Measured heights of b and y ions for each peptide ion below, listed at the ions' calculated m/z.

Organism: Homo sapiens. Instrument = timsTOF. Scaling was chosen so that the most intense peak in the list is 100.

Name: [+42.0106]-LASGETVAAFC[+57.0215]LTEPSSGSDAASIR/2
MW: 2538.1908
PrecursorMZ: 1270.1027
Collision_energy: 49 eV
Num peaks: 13
375.24 55 y3
446.27 48 y4
601.28 45 b6
632.34 31 y6
776.39 27 y8
842.43 70 b9
863.42 30 y9
989.49 55 b10
1047.51 34 y11
1149.52 24 b11
1176.55 100 y12
1277.60 35 y13
1492.70 26 b14

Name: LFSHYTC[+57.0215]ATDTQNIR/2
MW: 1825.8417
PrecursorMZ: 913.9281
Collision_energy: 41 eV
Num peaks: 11
485.25 87 b4
530.30 77 y4
648.31 100 b5
746.38 61 y6
749.36 57 b6
909.39 48 b7
918.46 86 y8
1078.49 87 y9
1179.54 45 y10
1196.50 64 b10
1342.61 57 y11

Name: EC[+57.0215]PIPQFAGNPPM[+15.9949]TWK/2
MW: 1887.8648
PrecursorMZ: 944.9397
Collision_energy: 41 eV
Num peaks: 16
290.08 100 b2
387.13 52 b3
434.24 58 y3
500.22 89 b4
581.28 47 y4
597.27 39 b5
678.33 43 y5
725.33 65 b6
775.38 86 y6
872.40 45 b7
889.42 74 y7
946.45 50 y8
1114.50 66 b10
1164.55 36 y10
1389.66 88 y12
1556.69 30 b14

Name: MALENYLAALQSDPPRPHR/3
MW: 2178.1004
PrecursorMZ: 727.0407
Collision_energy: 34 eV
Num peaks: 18
316.17 95 b3
380.22 91 y6^2
409.23 66 y3
445.21 25 b4
559.25 42 b5
601.82 96 y10^2
637.34 68 y11^2
672.86 84 y12^2
722.32 34 b6
729.40 65 y13^2
759.44 49 y6
810.93 42 y14^2
835.40 33 b7
867.96 100 y15^2
874.46 56 y7
932.48 68 y16^2
989.02 70 y17^2
1024.54 73 y18^2

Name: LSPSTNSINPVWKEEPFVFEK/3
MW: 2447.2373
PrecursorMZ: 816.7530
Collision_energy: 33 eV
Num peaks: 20
276.16 45 y2
423.22 44 y3
576.80 57 y9^2
600.30 20 b6
669.84 32 y10^2
687.33 77 b7
719.37 40 y11^2
766.41 76 y6
767.90 57 y12^2
777.40 79 b14^2
824.92 56 y13^2
881.46 51 y14^2
924.98 43 y15^2
982.00 47 y16^2
1024.50 24 y8
1032.53 100 y17^2
1076.04 65 y18^2
1124.57 87 y19^2
1152.59 49 y9
1168.08 42 y20^2